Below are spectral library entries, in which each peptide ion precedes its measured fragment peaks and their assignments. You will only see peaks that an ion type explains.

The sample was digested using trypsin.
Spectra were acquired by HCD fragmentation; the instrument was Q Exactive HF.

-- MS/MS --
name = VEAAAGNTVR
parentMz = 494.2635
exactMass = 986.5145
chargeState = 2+
|m/z|Int.|label|
|---|---|---|
|175.118|13|y1|
|201.086|10|int EA|
|201.123|47|a2|
|229.118|42|b2|
|300.155|16|b3|
|546.300|31|y5|
|617.336|41|y6|
|688.374|37|y7|
|759.409|100|y8|
|870.446|7|y9-18|
|888.461|21|y9|
Assignment confidence: 99%

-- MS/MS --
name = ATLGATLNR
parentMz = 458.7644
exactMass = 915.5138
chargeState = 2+
|m/z|Int.|label|
|---|---|---|
|145.097|16|a2|
|171.112|10|int LG|
|173.091|15|b2|
|175.118|14|y1|
|187.144|13|int TL-28|
|197.128|10|int TL-18|
|215.139|5|int TL|
|230.113|4|int GAT|
|242.151|6|int LGA|
|268.166|6|b3-18|
|272.133|5|y2-17|
|307.173|5|y6-18^2+|
|385.222|5|y3-17|
|402.248|6|y3|
|503.292|16|y4|
|574.328|21|y5|
|613.344|19|y6-18|
|631.351|100|y6|
|744.436|42|y7|
Assignment confidence: 99%